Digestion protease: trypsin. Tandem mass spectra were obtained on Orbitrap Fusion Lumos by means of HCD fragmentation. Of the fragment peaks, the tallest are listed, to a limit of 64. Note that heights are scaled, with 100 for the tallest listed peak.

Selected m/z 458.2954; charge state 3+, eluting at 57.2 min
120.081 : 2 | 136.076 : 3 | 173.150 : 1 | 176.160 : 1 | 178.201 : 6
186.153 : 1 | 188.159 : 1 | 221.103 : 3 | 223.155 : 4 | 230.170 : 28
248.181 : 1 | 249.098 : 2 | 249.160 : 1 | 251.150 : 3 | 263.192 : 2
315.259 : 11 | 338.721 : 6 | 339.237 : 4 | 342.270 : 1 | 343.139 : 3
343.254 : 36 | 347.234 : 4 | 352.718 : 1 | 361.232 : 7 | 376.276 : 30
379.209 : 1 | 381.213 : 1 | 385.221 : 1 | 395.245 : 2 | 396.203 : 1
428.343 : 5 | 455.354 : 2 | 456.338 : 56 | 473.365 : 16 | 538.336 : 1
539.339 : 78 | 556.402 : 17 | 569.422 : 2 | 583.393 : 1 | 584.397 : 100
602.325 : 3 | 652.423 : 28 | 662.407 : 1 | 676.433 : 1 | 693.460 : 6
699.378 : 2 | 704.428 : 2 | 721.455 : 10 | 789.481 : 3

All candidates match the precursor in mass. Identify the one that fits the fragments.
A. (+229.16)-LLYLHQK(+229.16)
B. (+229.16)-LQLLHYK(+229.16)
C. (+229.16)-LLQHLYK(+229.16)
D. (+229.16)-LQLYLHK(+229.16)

Option C, (+229.16)-LLQHLYK(+229.16). Matched b and y ions stand at 3 for A, 6 for B, 10 for C and 5 for D.

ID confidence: 99%
Ions assigned: b3 = 584.40 | y2 = 539.34 | b2 = 456.34 | b1 = 343.25 | y1 = 376.28 | y3 = 652.42 | whole tag = 230.17 | a3 = 556.40 | a1 = 315.26 | b4 = 721.46 | b4(2+) = 361.23 | a4 = 693.46 | a2 = 428.34 | internal-HL-CO = 223.16 | y4 = 789.48 | imm Y = 136.08 | internal-HL = 251.15 | b4-NH3 = 704.43 | y4(2+) = 395.25 | b4-NH3(2+) = 352.72 | internal-LQH = 379.21